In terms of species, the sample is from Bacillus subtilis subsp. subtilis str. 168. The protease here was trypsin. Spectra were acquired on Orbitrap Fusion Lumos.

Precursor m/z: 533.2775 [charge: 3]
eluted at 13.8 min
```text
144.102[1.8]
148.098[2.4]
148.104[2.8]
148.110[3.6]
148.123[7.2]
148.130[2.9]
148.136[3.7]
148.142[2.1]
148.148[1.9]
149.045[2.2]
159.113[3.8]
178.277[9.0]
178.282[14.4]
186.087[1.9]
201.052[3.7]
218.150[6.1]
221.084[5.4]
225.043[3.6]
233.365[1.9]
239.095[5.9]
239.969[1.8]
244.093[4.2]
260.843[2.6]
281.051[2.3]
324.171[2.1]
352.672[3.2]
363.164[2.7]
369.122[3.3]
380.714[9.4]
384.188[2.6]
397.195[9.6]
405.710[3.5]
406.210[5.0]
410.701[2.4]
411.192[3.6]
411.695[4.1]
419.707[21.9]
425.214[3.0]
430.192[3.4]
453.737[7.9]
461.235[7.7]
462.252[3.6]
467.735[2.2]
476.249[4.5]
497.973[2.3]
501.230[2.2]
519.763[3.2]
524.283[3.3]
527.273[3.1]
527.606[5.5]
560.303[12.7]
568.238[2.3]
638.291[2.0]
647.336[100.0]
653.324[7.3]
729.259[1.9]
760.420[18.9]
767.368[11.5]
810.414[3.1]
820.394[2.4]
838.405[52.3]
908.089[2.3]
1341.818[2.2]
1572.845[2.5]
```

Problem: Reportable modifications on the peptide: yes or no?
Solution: No reportable modification.

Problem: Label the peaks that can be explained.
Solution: 218.150 [y2 +AK], 461.235 [y4 +NE], 560.303 [y5 +V], 647.336 [y6 +S], 324.171 [y6^2+], 760.420 [y7 +I], 380.714 [y7^2+], 425.214 [b4], 524.283 [b5 +V], 653.324 [b6 +E], 767.368 [b7 +N], 384.188 [b7^2+], 838.405 [b8 +A], 419.707 [b8^2+], 476.249 [b9^2+ +I], 519.763 [b10^2+ +S], 820.394 [b8-H2O], 410.701 [b8-H2O^2+], 411.192 [b8-NH3^2+], 467.735 [b9-NH3^2+], 810.414 [a8], 527.273 [prec-H2O^3+], 527.606 [prec-NH3^3+], 186.087 [NA internal], 244.093 [EN internal], 430.192 [SVEN internal]

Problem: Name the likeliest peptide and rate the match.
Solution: LSHSVENAISVNEAK, probability 99%

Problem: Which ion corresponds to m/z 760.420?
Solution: m/z 760.420 is assigned as y7, that is, the last 7 residues (ISVNEAK), charge 1+.